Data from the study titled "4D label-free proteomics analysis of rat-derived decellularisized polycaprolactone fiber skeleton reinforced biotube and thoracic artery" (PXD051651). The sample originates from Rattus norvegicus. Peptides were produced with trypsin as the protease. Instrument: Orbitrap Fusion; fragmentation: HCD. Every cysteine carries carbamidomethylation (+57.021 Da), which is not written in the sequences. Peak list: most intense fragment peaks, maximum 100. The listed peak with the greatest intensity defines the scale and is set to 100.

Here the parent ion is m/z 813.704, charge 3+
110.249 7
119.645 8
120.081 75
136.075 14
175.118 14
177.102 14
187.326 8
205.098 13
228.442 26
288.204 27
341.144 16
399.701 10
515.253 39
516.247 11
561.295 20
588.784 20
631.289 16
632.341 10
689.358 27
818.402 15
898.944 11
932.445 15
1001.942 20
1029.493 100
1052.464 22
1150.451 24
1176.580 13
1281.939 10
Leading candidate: VDSDTLCTEEIFPNEGAGTDLR
Assignment confidence: almost certain
Modified residues: only the fixed ones
Theoretical neutral mass: 2438.0907 Da
Explained intensity: 71%
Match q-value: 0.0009
Protein: NADH-ubiquinone oxidoreductase 75 kDa subunit, mitochondrial (Ndufs1, Q66HF1)
Species: Rattus norvegicus
Precursor neutral mass: 2438.090 Da
Order taken from the database: V1-L6, C7-E10, G18-D20
Fragment matches: imm. F 120.081, y1 175.118, y2 288.204, internal PNE 341.144, y10^2 515.253, y5 561.295, y11^2 588.784, b6 631.289, y6 632.341, y7 689.358, y8 818.402, y9 932.445, y10 1029.493, b10 1150.451, y11 1176.580